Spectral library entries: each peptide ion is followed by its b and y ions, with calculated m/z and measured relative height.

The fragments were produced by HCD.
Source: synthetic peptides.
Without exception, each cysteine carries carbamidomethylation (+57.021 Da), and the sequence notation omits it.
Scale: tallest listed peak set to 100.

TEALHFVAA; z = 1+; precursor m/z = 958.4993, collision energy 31
* 699.346 [100] b6
* 552.278 [84] b5
* 798.414 [48] b7
* 544.288 [25] y5
* 302.135 [24] b3
* 869.452 [18] b8

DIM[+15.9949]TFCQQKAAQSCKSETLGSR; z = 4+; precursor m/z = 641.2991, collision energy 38
* 175.119 [100] y1
* 749.379 [63] y7
* 229.118 [30] b2
* 533.304 [28] y5
* 662.347 [22] y6
* 877.474 [18] y8
* 319.172 [16] y3
* 1124.536 [14] y10
* 697.838 [13] y13++
* 432.257 [12] y4
* 825.915 [11] y15++
* 646.976 [11] y17+++
* 761.886 [9] y14++
* 562.772 [9] y10++
* 376.154 [8] b3
* 262.151 [5] y2
* 1394.669 [5] y13
* 519.256 [5] y9++
* 439.241 [5] y8++
* 1252.595 [4] y11

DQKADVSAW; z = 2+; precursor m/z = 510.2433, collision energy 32
* 205.097 [100] y1
* 276.134 [27] y2
* 815.389 [17] b8
* 558.252 [14] b5
* 744.352 [13] b7
* 244.093 [11] b2
* 657.320 [11] b6
* 443.225 [10] b4
* 776.394 [7] y7
* 372.188 [2] b3
* 372.680 [2] b7++
* 363.166 [2] y3

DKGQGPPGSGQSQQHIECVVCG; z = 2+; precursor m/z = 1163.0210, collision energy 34
* 866.406 [100] b17++
* 745.343 [96] b15++
* 946.421 [75] b18++
* 236.070 [66] y2
* 429.209 [50] b4
* 973.423 [44] y8
* 801.885 [43] b16++
* 722.819 [35] y12++
* 486.231 [34] b5
* 244.129 [32] b2
* 995.955 [31] b19++
* 335.138 [31] y3
* 824.390 [26] b9
* 301.151 [25] b3
* 1045.490 [25] b20++
* 737.358 [22] b8
* 1009.470 [17] b11
* 1352.619 [13] b14
* 583.283 [12] b6

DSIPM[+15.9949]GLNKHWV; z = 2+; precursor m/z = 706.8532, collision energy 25
* 549.282 [100] y9++
* 1097.556 [20] y9
* 648.314 [15] b11++
* 605.824 [7] y10++
* 649.340 [7] y11++
* 304.166 [7] y2
* 555.274 [5] b10++
* 441.224 [3] y3
* 853.468 [3] y7
* 1109.541 [3] b10
* 203.066 [2] b2
* 316.150 [2] b3
* 683.362 [2] y5
* 1000.503 [1] y8
* 118.086 [1] y1

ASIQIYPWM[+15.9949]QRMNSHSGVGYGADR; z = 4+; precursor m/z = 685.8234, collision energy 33
* 688.976 [100] y18+++
* 743.330 [56] y19+++
* 1032.960 [42] y18++
* 175.119 [36] y1
* 881.411 [35] y9
* 794.379 [28] y8
* 638.289 [24] y6
* 400.219 [17] b4
* 891.394 [16] y16++
* 159.076 [14] b2
* 656.625 [10] y17+++
* 984.434 [10] y17++
* 1114.492 [10] y19++
* 781.025 [9] y20+++
* 272.160 [9] b3
* 418.204 [9] y4
* 817.716 [8] b22+++
* 676.366 [8] b6
* 509.739 [5] y10++
* 823.711 [5] y21+++
* 513.303 [3] b5

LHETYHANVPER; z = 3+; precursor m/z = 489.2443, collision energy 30
* 608.291 [100] y10++
* 614.326 [88] y5
* 401.214 [82] y3
* 251.150 [80] b2
* 685.363 [79] y6
* 175.119 [53] y1
* 391.185 [50] b6++
* 411.714 [44] y7++
* 676.821 [40] y11++
* 500.283 [33] y4
* 483.725 [29] b8++
* 644.304 [28] b5
* 543.770 [20] y9++
* 493.246 [19] y8++
* 426.704 [16] b7++
* 380.193 [16] b3
* 481.241 [10] b4
* 822.422 [9] y7

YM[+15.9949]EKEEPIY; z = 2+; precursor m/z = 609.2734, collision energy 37
* 182.081 [100] y1
* 311.106 [58] b2
* 826.329 [52] b6
* 440.149 [34] b3
* 697.286 [28] b5
* 462.194 [28] b7++
* 392.218 [15] y3
* 568.244 [12] b4
* 295.165 [11] y2
* 923.382 [7] b7
* 413.668 [7] b6++
* 907.441 [5] y7
* 778.398 [4] y6
* 1036.466 [3] b8

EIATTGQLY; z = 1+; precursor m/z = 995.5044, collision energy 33
* 480.245 [100] y4
* 243.134 [81] b2
* 314.171 [51] b3
* 182.081 [44] y1
* 295.165 [40] y2
* 415.219 [32] b4
* 701.346 [16] b7
* 573.288 [11] b6
* 516.266 [10] b5
* 814.430 [7] b8
* 581.293 [4] y5
* 682.341 [3] y6
* 753.378 [1] y7

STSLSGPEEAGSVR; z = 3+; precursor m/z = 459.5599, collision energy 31
* 418.241 [100] y4
* 489.278 [67] y5
* 618.321 [47] y6
* 175.119 [25] y1
* 747.363 [23] y7
* 189.087 [22] b2
* 422.712 [15] y8++
* 361.219 [13] y3
* 844.416 [9] y8
* 533.257 [9] b6
* 274.187 [6] y2
* 988.469 [5] y10
* 888.395 [4] b9
* 209.624 [4] y4++
* 451.222 [4] y9++
* 759.352 [3] b8

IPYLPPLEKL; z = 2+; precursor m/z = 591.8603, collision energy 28
* 696.429 [100] y6
* 535.318 [87] y9++
* 374.207 [41] b3
* 972.576 [21] y8
* 809.513 [18] y7
* 487.292 [13] b4
* 211.144 [12] b2
* 1069.629 [11] y9
* 923.524 [8] b8
* 260.197 [8] y2
* 348.718 [6] y6++
* 599.376 [6] y5
* 794.481 [3] b7
* 681.397 [2] b6
* 584.344 [2] b5
* 526.313 [2] b9++
* 389.239 [2] y3
* 132.102 [1] y1
* 1051.619 [1] b9
* 405.260 [1] y7++
* 486.792 [1] y8++
* 502.324 [1] y4

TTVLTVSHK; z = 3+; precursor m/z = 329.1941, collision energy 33
* 147.113 [100] y1
* 371.204 [96] y3
* 284.172 [79] y2
* 571.320 [65] y5
* 470.272 [36] y4
* 684.404 [35] y6
* 203.103 [24] b2
* 302.171 [8] b3
* 415.255 [4] b4
* 186.106 [2] y3++

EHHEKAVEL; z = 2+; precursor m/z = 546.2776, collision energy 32
* 267.109 [100] b2
* 825.446 [49] y7
* 831.411 [26] b7
* 732.342 [25] b6
* 480.730 [22] b8++
* 481.756 [21] y8++
* 404.168 [19] b3
* 132.102 [19] y1
* 559.345 [16] y5
* 416.209 [15] b7++
* 533.210 [13] b4
* 261.145 [11] y2
* 688.388 [11] y6
* 413.227 [11] y7++
* 661.305 [10] b5
* 960.453 [8] b8
* 366.675 [8] b6++